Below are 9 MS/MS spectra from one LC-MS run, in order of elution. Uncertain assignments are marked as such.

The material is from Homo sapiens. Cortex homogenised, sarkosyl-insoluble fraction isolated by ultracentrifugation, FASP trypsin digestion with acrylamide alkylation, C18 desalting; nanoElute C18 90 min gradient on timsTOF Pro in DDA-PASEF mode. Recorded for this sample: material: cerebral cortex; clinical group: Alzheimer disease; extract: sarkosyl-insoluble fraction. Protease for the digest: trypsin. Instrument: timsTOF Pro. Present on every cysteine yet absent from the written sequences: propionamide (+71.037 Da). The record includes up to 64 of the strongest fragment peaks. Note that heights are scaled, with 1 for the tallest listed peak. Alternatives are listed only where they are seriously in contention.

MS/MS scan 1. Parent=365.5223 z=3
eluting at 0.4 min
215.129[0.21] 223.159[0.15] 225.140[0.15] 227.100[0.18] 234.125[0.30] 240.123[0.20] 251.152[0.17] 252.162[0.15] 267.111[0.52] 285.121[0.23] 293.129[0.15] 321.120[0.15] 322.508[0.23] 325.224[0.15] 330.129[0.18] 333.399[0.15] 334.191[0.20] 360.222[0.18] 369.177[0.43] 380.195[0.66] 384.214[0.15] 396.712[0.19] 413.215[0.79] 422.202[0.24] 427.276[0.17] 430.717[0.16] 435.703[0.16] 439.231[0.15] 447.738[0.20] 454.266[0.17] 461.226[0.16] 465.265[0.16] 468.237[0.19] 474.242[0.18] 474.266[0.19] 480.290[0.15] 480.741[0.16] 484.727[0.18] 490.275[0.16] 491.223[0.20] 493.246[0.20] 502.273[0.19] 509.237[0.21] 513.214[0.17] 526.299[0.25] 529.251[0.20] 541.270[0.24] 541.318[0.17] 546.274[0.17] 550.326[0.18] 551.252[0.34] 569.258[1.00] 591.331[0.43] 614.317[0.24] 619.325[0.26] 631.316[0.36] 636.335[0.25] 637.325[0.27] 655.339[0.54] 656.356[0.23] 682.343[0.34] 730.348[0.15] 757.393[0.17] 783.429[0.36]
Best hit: EAE[Dehydrated]KELHEK
Est. probability: 75%
Next best: E[Dehydrated]AEKELHEK (10%)
These differ only in where the modification sits.
Peak annotations (top candidate): 322.508 y8^3+, 369.177 int E[Dehydrated]KE, 380.195 int ELH, 413.215 y3, 422.202 b4-H2O, 447.738 y7^2+, 509.237 int ELHE, 526.299 y4, 551.252 b5-H2O, 569.258 b5, 637.325 y5-H2O, 655.339 y5, 682.343 b6

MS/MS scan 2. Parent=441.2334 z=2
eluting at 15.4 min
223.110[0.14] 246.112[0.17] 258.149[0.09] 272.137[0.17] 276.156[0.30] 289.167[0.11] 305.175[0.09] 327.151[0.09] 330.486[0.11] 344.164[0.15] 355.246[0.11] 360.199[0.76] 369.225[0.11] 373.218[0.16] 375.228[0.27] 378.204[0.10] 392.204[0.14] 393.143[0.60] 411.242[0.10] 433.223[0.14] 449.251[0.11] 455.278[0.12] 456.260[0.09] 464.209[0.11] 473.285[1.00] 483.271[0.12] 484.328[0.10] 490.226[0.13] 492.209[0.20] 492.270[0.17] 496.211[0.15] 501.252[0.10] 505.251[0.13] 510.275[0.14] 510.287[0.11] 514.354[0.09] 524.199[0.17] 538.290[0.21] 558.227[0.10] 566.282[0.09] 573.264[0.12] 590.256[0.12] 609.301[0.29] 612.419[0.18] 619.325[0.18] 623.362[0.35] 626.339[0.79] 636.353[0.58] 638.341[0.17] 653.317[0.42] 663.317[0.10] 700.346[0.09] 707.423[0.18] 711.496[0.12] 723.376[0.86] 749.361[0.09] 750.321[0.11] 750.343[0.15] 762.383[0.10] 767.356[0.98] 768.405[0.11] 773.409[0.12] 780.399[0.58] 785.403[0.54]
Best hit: TGSYIANR
Est. probability: 99%
Modified residues: none
Backbone bonds with an ion: 6 of 7
Source protein: Proteasome subunit beta type-6 (PSMB6, P28072)
Cleavage: one end was not made by the enzyme
Order taken from the database: N7-R8
Peak annotations: 246.112 b3, 272.137 y2-NH3, 289.167 y2, 360.199 y3, 455.278 y4-H2O, 456.260 y4-NH3, 473.285 y4, 619.325 y5-NH3, 636.353 y5, 723.376 y6, 762.383 y7-H2O, 780.399 y7

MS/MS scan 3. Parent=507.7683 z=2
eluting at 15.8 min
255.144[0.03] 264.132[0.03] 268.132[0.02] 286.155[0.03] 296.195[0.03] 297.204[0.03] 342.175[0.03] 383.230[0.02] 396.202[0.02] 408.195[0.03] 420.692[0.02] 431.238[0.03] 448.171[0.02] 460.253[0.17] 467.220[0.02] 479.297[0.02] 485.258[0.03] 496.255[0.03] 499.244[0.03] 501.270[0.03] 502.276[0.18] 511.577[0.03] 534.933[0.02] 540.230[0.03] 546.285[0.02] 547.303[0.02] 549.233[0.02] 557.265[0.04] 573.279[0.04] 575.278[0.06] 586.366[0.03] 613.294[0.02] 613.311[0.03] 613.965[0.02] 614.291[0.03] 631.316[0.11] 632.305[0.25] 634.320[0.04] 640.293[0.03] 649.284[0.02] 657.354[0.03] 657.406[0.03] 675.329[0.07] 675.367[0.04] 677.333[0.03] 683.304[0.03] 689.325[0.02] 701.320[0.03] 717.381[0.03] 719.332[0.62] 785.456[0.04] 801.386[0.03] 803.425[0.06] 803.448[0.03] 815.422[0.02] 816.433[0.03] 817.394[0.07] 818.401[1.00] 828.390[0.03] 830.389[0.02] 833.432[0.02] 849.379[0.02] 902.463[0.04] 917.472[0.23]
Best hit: PVVSGDTSPR
Est. probability: 99%
Modified residues: none
Backbone bonds with an ion: 6 of 9
Source protein: Microtubule-associated protein tau (MAPT, P10636)
Cleavage: one end was not made by the enzyme
Order taken from the database: T7-R10
Peak annotations: 255.144 y2-NH3, 296.195 b3, 342.175 y3-NH3, 383.230 b4, 460.253 y4, 557.265 y5-H2O, 575.278 y5, 614.291 y6-H2O, 632.305 y6, 701.320 y7-H2O, 719.332 y7, 818.401 y8, 917.472 y9

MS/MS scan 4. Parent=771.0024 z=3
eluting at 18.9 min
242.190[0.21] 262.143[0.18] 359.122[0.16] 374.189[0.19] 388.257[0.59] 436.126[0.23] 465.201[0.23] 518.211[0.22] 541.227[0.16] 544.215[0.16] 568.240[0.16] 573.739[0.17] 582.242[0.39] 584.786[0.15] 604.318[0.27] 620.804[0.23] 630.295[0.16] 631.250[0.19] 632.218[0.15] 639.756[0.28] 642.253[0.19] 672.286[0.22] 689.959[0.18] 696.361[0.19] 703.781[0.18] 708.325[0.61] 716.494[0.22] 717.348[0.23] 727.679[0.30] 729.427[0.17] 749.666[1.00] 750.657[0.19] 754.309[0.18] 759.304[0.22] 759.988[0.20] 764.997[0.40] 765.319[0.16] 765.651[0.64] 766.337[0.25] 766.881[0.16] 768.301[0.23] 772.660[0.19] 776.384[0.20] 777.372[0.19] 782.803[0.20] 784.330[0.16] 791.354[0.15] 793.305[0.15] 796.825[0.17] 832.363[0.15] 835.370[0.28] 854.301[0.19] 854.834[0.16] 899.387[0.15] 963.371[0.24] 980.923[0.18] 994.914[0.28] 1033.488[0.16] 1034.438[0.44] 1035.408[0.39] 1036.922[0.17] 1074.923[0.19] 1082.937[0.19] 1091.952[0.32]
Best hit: KDQ[Deamidated]GGYTM[Oxidation]HQDQEGDTDAGLK
Est. probability: 80%
Next best: KDQGGYTM[Oxidation]HQ[Deamidated]DQEGDTDAGLK (5%)
These differ only in where the modification sits.
Source protein: Microtubule-associated protein tau (MAPT, P10636)
Peak annotations (top candidate): 388.257 y4, 518.211 b9^2+, 573.739 b10-NH3^2+, 582.242 b10^2+, 604.318 y6, 631.250 b11-NH3^2+, 639.756 b11^2+, 689.959 y19^3+, 703.781 b12^2+, 749.666 p-CH4SO^3+, 759.304 b13-H2O^2+, 764.997 p-H2O^3+, 765.319 p-NH3^3+, 768.301 b13^2+, 776.384 y8, 796.825 b14^2+, 1033.488 y10, 1034.438 y19^2+, 1035.408 b9, 1082.937 b20^2+, 1091.952 y20^2+

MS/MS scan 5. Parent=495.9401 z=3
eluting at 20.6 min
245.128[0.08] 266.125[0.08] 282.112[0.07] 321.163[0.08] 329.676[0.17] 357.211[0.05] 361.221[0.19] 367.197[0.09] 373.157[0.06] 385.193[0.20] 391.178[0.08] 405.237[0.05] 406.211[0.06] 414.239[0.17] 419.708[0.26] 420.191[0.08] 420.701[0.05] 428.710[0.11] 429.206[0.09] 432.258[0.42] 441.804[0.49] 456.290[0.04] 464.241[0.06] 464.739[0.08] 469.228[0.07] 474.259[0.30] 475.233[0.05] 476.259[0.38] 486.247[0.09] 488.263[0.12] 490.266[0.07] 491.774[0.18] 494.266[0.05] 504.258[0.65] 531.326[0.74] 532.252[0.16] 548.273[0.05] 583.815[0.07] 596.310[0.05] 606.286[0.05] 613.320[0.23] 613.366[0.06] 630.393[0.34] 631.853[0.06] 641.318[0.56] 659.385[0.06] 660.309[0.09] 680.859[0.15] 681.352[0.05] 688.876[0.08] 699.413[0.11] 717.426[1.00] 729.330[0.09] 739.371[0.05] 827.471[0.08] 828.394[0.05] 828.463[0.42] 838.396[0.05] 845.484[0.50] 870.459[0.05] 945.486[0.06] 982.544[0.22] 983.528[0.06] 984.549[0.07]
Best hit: HS[Dehydrated]PSIHQSVVAVSR
Est. probability: 45%
Next best: HSPS[Dehydrated]IHQSVVAVSR (45%); other (10%)
These differ only in where the modification sits.
Source protein: Glycogen debranching enzyme (AGL, P35573)
Peak annotations (top candidate): 245.128 y2-NH3, 266.125 int HQ, 321.163 b6^2+, 357.211 int SVVA, 361.221 y3, 367.197 int S[Dehydrated]PSI, 385.193 b7^2+, 391.178 b4, 414.239 int QSVV, 419.708 b8-H2O^2+, 420.191 b8-NH3^2+, 428.710 b8^2+, 432.258 y4, 476.259 a5, 486.247 b5-H2O, 490.266 p-NH3^3+, 491.774 y9^2+, 504.258 b5, 531.326 y5, 613.320 a6, 613.366 y6-NH3, 630.393 y6, 631.853 y12-NH3^2+, 641.318 b6, 699.413 y7-H2O, 717.426 y7, 827.471 y8-H2O, 828.463 y8-NH3, 838.396 b8-H2O, 845.484 y8, 982.544 y9

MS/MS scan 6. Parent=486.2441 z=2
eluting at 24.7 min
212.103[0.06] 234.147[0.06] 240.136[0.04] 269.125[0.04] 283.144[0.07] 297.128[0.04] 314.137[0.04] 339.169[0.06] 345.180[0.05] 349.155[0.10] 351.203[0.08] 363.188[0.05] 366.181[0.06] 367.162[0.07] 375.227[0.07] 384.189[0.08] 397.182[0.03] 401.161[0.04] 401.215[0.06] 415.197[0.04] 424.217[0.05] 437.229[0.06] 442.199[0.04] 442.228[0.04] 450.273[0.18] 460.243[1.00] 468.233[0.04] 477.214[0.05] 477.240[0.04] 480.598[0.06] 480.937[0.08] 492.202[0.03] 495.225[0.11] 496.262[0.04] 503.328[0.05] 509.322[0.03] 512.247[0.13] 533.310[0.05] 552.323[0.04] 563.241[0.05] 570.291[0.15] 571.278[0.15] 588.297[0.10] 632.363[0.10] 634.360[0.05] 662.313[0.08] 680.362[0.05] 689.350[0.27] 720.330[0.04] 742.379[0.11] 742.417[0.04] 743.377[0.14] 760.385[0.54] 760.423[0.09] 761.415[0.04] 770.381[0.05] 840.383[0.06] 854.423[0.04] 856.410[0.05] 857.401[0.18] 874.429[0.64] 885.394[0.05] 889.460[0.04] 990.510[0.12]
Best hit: PNATQPESK
Est. probability: 99%
Modified residues: none
Backbone bonds with an ion: 7 of 8
Source protein: 14-3-3 protein beta/alpha (YWHAB, P31946)
Cleavage: one end was not made by the enzyme
Order taken from the database: S8-K9
Peak annotations: 212.103 b2, 234.147 y2, 283.144 b3, 314.137 int PES, 345.180 y6^2+, 363.188 y3, 366.181 b4-H2O, 367.162 b4-NH3, 384.189 b4, 415.197 int NATQ, 442.228 y4-H2O, 460.243 y4, 477.240 p-H2O^2+, 495.225 b5-NH3, 512.247 b5, 570.291 y5-H2O, 571.278 y5-NH3, 588.297 y5, 689.350 y6, 720.330 b7-H2O, 742.379 y7-H2O, 760.385 y7, 856.410 y8-H2O, 857.401 y8-NH3, 874.429 y8

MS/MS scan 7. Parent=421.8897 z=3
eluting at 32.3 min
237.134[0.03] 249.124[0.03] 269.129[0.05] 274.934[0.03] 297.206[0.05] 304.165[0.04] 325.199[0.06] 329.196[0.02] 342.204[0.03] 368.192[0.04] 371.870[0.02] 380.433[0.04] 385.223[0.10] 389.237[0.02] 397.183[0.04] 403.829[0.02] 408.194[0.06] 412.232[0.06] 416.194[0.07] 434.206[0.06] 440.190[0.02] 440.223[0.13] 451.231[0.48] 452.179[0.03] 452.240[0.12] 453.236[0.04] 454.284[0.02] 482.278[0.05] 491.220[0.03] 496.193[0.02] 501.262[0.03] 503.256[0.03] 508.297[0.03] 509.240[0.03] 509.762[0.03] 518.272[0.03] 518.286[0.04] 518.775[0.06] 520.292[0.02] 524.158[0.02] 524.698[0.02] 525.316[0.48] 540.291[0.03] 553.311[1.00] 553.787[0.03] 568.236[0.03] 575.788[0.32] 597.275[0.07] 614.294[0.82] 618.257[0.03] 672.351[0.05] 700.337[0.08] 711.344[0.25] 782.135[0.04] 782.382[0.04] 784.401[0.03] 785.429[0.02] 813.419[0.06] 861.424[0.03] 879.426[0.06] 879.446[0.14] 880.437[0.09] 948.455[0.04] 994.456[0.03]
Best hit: IDRPAPYFER
Est. probability: 99%
Modified residues: none
Backbone bonds with an ion: 8 of 9
Source protein: Band 4.1-like protein 3 (EPB41L3, Q9Y2J2)
Cleavage: one end was not made by the enzyme
Order taken from the database: E9-R10
Peak annotations: 304.165 y2, 325.199 int RPA, 368.192 b3-NH3, 385.223 b3, 408.194 int PYF, 434.206 y3-NH3, 440.223 y7^2+, 451.231 y3, 482.278 b4, 509.762 y8-NH3^2+, 518.272 y8^2+, 525.316 a5, 553.311 b5, 575.788 y9^2+, 597.275 y4-NH3, 614.294 y4, 711.344 y5, 782.382 y6, 785.429 a7, 813.419 b7, 861.424 y7-H2O, 879.446 y7

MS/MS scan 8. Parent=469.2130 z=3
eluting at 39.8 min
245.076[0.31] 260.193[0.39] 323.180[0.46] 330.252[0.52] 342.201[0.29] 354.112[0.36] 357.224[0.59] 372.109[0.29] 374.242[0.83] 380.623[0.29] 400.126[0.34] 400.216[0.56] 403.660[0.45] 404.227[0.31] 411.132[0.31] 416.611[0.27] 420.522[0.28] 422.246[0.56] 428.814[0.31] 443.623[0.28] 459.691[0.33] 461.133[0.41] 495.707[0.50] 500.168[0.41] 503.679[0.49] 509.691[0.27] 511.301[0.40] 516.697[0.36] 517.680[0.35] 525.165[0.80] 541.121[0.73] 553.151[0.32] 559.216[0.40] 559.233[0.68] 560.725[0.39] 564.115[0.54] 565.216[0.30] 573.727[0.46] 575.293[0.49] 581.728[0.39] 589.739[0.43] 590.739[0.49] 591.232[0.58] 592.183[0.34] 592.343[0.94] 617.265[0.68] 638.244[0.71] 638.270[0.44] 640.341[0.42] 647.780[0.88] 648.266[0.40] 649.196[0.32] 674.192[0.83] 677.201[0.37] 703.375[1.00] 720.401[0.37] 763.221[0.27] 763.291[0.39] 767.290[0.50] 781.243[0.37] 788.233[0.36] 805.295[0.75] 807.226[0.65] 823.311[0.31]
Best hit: ILDEIEEHNIK, carrying an iron(III) ion in place of three protons (+52.911 Da) at an undetermined site
Est. probability: 35%
Next best: other (65%)
Peak annotations: 260.193 y2, 342.201 b3, 374.242 y3, 511.301 y4, 516.697 b8^2+, 573.727 b9^2+, 640.341 y5

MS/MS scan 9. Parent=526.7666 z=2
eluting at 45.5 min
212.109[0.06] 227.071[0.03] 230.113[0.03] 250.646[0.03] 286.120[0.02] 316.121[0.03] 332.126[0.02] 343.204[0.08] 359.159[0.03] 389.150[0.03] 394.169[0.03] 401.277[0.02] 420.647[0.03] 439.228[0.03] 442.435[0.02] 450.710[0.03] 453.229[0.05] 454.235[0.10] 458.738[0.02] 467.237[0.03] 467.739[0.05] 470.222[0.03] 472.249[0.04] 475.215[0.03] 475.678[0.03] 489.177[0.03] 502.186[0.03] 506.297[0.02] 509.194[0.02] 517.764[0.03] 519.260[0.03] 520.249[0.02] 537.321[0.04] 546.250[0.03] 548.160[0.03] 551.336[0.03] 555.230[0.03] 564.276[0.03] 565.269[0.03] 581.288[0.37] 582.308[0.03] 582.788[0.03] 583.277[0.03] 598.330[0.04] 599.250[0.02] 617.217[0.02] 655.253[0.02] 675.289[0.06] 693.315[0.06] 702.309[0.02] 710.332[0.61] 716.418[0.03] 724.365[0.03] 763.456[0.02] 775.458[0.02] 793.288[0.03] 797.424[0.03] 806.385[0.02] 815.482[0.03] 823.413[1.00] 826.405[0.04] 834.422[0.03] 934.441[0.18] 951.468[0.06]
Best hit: TQLEQMFR
Est. probability: 99%
Modified residues: none
Backbone bonds with an ion: 5 of 7
Source protein: Ribosome maturation protein SBDS (SBDS, Q9Y3A5)
Cleavage: one end was not made by the enzyme
Order taken from the database: M6-R8
Peak annotations: 230.113 b2, 343.204 b3, 389.150 int EQM, 453.229 y3, 454.235 b4-H2O, 467.237 y7-H2O^2+, 472.249 b4, 517.764 p-H2O^2+, 581.288 y4, 583.277 b5-NH3, 693.315 y5-NH3, 710.332 y5, 806.385 y6-NH3, 823.413 y6, 934.441 y7-NH3, 951.468 y7